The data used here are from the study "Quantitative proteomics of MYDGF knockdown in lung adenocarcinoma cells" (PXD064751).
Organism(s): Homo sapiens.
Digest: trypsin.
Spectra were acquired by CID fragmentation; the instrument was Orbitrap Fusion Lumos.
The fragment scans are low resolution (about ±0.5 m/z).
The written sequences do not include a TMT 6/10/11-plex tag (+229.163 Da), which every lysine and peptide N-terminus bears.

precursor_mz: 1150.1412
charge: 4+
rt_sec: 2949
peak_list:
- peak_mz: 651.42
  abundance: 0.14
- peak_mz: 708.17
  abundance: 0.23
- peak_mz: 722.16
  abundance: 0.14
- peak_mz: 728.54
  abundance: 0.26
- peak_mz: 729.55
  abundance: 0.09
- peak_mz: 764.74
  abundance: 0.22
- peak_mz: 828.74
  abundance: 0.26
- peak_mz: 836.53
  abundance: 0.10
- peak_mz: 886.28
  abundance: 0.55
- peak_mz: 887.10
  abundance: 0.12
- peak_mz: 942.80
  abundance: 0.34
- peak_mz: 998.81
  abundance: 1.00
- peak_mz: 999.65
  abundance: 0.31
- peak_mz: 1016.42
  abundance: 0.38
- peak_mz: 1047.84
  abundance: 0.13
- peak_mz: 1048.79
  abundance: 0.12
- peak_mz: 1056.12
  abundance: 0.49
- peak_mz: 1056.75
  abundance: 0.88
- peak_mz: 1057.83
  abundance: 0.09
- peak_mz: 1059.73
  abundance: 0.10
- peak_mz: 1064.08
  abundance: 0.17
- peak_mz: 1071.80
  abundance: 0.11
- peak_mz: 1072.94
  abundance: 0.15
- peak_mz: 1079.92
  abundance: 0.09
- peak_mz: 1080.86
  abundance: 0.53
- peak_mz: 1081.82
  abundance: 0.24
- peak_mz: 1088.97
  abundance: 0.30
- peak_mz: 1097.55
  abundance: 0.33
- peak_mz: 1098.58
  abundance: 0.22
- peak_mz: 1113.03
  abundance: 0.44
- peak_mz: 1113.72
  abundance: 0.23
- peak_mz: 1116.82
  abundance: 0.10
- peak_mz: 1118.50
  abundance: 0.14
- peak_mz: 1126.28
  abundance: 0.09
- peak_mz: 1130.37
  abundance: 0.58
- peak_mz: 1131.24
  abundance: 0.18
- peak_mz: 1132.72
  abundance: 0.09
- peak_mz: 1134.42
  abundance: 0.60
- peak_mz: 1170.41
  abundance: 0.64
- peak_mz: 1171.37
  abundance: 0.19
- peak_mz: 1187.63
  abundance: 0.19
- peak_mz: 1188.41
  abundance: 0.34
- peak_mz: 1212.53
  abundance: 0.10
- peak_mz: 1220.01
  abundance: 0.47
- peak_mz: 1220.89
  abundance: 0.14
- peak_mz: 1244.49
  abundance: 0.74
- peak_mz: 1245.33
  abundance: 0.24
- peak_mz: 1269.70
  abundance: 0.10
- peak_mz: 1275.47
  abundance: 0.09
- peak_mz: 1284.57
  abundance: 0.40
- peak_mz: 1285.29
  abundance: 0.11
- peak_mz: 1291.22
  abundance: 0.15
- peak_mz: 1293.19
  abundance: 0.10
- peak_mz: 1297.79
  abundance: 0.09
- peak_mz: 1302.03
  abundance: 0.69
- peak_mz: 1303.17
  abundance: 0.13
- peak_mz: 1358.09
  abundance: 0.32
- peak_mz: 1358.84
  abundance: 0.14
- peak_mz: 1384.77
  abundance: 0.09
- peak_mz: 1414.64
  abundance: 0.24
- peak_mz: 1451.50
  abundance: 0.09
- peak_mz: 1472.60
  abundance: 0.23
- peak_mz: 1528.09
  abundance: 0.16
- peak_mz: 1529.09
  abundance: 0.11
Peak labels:
mz,ion
728.54,y5
722.16,y9(2+)
998.81,y14(2+)
1113.03,y16(2+) +ID
1170.41,y17(2+) +D
1220.01,y18(2+) +V
1284.57,y19(2+) +E
1358.09,y20(2+) +M[Oxidation]
1059.73,b5
651.42,b7(2+) +LE
708.17,b8(2+) +L
1528.09,b9 +L
764.74,b9(2+)
828.74,b10(2+) +Q
886.28,b11(2+) +D
942.80,b12(2+) +L
1016.42,b13(2+) +M[Oxidation]
1080.86,b14(2+) +E
1130.37,b15(2+) +V
1187.63,b16(2+) +D
1244.49,b17(2+) +I
1302.03,b18(2+) +D
1384.77,b30(3+)
1056.12,y15(2+) or y24-18(3+)
1414.64,y21(2+) or b8
729.55,y5 M+1
1529.09,b9 M+1
Assignment: DKEIDLELLQDLM[Oxidation]EVDIDPLDIDLEKDPLAAK
ID confidence: 0.99
Alternatives: none
Molecular formula: C193[13C]16H346N40[15N]4O67S; Calculated monoisotopic mass: 4596.5159 Da; Bond coverage: 16 of 31; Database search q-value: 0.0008; Taxon: Homo sapiens